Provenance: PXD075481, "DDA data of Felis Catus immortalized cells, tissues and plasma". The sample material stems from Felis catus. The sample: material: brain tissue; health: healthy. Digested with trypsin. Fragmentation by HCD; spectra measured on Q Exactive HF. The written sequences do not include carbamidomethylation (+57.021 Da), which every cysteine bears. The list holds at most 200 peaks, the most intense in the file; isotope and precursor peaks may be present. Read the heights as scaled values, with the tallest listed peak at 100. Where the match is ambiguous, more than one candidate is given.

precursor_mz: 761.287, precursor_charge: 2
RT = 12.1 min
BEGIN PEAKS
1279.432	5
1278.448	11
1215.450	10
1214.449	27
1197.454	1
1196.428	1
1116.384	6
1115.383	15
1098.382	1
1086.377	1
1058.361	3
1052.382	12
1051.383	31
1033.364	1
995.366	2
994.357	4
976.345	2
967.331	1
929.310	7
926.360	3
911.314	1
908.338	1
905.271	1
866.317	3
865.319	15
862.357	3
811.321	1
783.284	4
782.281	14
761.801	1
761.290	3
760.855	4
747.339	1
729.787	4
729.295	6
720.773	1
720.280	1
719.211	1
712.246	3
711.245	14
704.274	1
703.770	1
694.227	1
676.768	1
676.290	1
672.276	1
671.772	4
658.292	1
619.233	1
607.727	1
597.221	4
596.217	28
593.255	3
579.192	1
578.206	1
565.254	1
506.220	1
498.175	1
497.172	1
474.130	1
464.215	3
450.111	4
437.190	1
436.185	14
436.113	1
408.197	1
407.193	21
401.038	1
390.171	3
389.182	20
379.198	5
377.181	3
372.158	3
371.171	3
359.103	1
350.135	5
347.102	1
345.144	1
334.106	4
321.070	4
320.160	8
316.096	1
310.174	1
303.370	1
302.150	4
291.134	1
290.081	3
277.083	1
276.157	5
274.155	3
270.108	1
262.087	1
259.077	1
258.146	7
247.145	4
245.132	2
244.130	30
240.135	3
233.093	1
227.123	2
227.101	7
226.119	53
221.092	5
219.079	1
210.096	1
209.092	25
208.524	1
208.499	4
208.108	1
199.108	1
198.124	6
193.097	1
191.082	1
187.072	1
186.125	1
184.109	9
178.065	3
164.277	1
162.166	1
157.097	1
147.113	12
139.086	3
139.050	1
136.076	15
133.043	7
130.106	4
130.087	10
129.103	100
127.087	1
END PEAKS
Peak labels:
147.113 → y1 +K
276.157 → y2 +E
436.185 → y3 +C
596.217 → y4 +C
711.245 → y5 +D
782.281 → y6 +A
929.310 → y7 +M[Oxidation]
1058.361 → y8 +E
1115.383 → y9 +G
1278.448 → y10 +Y
703.770 → y11++ +K
244.130 → b2 +DK
407.193 → b3 +Y
464.215 → b4 +G
593.255 → b5 +E
926.360 → b8 +M[Oxidation]AD
129.103 → y1-H2O
130.087 → y1-NH3
258.146 → y2-H2O
578.206 → y4-H2O
579.192 → y4-NH3
865.319 → y7-CH4SO
911.314 → y7-H2O
994.357 → y8-CH4SO
1051.383 → y9-CH4SO
1214.449 → y10-CH4SO
671.772 → y11-CH4SO++
226.119 → b2-H2O
227.101 → b2-NH3
389.182 → b3-H2O
676.290 → b6-CH4SO
862.357 → b8-CH4SO
379.198 → a3
761.290 → precursor++
187.072 → internal-GE
193.097 → internal-YG-CO
219.079 → internal-M[Oxidation]A
221.092 → internal-YG
262.087 → internal-CE-CO
290.081 → internal-CE
316.096 → internal-GEM[Oxidation]-H2O
321.070 → internal-CC
334.106 → internal-GEM[Oxidation]
347.102 → internal-ADC
350.135 → internal-YGE
450.111 → internal-CCE
497.172 → internal-YGEM[Oxidation]
133.043 → imm. C(cam)
136.076 → imm. Y
130.106 → y1-H2O isotope
227.123 → b2-H2O isotope
245.132 → b2 isotope
408.197 → b3 isotope
437.190 → y3 isotope
498.175 → internal-YGEM[Oxidation] isotope
597.221 → y4 isotope
672.276 → y11-CH4SO++ isotope
704.274 → y11++ isotope
712.246 → y5 isotope
783.284 → y6 isotope
866.317 → y7-CH4SO isotope
995.366 → y8-CH4SO isotope
1052.382 → y9-CH4SO isotope
1116.384 → y9 isotope
1215.450 → y10-CH4SO isotope
Candidates:
* DKYGEM[Oxidation]ADCCEK (very high, 99%)
Modifications: oxidation on M6; Molecular formula: C59H92N16O25S3; Explained intensity: 80%; Bond coverage: 11 of 11; Source protein: Albumin (ALB, P49064); Organism: Felis catus; Observed mass: 1520.559 Da; Residues the ladder does not order: none